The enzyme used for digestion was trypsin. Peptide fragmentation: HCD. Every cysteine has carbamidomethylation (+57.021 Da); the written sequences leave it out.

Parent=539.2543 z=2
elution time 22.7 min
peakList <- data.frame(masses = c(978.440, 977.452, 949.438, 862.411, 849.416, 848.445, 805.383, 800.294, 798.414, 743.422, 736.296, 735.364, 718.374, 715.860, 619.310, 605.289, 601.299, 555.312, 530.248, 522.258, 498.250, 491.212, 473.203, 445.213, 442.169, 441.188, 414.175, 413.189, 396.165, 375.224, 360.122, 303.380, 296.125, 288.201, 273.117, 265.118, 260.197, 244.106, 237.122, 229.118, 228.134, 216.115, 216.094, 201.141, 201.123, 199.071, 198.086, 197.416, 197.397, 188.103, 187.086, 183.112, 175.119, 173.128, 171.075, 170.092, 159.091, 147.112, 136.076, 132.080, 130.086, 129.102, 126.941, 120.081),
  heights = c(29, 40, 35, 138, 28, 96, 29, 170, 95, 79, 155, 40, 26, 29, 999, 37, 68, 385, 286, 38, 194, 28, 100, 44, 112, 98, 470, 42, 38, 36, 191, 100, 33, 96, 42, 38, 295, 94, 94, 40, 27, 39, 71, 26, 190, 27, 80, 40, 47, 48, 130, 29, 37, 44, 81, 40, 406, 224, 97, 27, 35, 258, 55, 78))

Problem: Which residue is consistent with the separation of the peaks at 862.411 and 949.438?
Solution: The gap equals 87.027 and corresponds to serine (S), which has a residue mass of 87.032.

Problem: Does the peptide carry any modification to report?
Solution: Affirmative: oxidation on M6.

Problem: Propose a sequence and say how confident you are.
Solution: QSGWPM[Oxidation]DIK
Probability correct: 0.99

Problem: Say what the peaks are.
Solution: y1 at 147.11, y2 at 260.20, y3 at 375.22, y4 at 522.26, y5 at 619.31, y6 at 805.38, y7 at 862.41, y8 at 949.44, b2 at 216.09, b3 at 273.12, y1-H2O at 129.10, y1-NH3 at 130.09, y5-CH4SO at 555.31, y5-H2O at 601.30, y7-CH4SO at 798.41, b2-H2O at 198.09, b2-NH3 at 199.07, b4-H2O at 441.19, b4-NH3 at 442.17, b7-H2O at 800.29, a2 at 188.10, precursor-H2O++ at 530.25, internal DI-CO at 201.12, internal DI at 229.12, internal GW at 244.11, internal PM[Oxidation]D at 360.12, internal PM[Oxidation]DI at 473.20, immonium W at 159.09

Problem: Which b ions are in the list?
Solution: b2 and b3.